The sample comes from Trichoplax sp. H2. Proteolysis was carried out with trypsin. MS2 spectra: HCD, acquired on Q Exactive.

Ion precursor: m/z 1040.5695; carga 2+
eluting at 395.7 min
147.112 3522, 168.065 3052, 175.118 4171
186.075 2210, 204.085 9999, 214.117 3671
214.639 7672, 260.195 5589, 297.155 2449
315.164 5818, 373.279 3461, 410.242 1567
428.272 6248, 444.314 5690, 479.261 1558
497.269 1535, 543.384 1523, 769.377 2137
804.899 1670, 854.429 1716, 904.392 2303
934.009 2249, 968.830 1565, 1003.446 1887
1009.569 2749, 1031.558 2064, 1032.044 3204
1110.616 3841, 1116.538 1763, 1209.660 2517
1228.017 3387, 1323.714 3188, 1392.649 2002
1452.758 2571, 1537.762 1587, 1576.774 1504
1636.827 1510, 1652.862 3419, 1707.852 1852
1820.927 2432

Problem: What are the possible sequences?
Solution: VNTLSLENVTHEEAVAILK
Match confidence: 99%

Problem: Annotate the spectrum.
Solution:
* 147.112 = y1 +K
* 260.195 = y2 +L
* 373.279 = y3 +I
* 444.314 = y4 +A
* 543.384 = y5 +V
* 1009.569 = y9
* 1110.616 = y10 +T
* 1209.660 = y11 +V
* 1323.714 = y12 +N
* 1452.758 = y13 +E
* 1652.862 = y15 +SL
* 934.009 = y17++ +TL
* 214.117 = b2 +VN
* 315.164 = b3 +T
* 1537.762 = b14
* 769.377 = b14++
* 1636.827 = b15 +V
* 1707.852 = b16 +A
* 854.429 = b16++
* 1820.927 = b17 +I
* 297.155 = b3-H2O
* 410.242 = b4-H2O
* 497.269 = b5-H2O
* 1031.558 = prec-H2O++
* 1032.044 = prec-NH3++

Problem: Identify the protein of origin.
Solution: Uncharacterized protein (TRIADDRAFT_63520, B3RLX1, Trichoplax adhaerens), residues 225 to 243; number of other genes with the same peptide: 1.

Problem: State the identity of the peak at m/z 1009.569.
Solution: Identity of m/z 1009.569: y9 - the last 9 residues (HEEAVAILK), charge 1+.

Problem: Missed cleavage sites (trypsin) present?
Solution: It has none.